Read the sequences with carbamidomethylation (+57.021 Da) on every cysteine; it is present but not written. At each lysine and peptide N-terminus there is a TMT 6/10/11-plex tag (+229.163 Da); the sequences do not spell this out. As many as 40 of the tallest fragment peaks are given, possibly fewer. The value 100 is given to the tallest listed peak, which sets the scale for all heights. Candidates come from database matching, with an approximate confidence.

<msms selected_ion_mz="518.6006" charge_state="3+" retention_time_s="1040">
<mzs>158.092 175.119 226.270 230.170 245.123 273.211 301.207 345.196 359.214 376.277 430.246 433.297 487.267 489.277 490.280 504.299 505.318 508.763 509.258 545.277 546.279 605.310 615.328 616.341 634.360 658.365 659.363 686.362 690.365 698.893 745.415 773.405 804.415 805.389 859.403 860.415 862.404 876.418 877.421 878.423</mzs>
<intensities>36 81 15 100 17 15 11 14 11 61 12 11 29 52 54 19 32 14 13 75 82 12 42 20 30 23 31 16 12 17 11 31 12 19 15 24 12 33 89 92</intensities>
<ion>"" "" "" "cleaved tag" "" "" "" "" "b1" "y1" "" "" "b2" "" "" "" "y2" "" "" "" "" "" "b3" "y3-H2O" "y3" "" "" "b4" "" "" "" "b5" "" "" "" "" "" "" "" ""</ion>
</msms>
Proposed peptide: EQQASM[+15.9949]EEK
ID confidence: near certain, 99%
Monoisotopic mass: 1552.7809 Da; Precursor error: -0.6 ppm; Explained intensity: 29%; Backbone bonds with an ion: 8 of 8; Protein match: Nucleoprotein TPR (TPR, P12270); Position in protein: 266-274; Observed mass: 1552.780 Da; Order taken from the database: none

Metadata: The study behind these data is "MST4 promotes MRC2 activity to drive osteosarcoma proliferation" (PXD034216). Sample: Homo sapiens. Sample details: strain: SaOS-2; material: osteosarcoma cells; tmt mix: MST4 overexpression and empty vector control, three replicates each. The protease used was trypsin. Instrument = Orbitrap Fusion; fragmentation = HCD.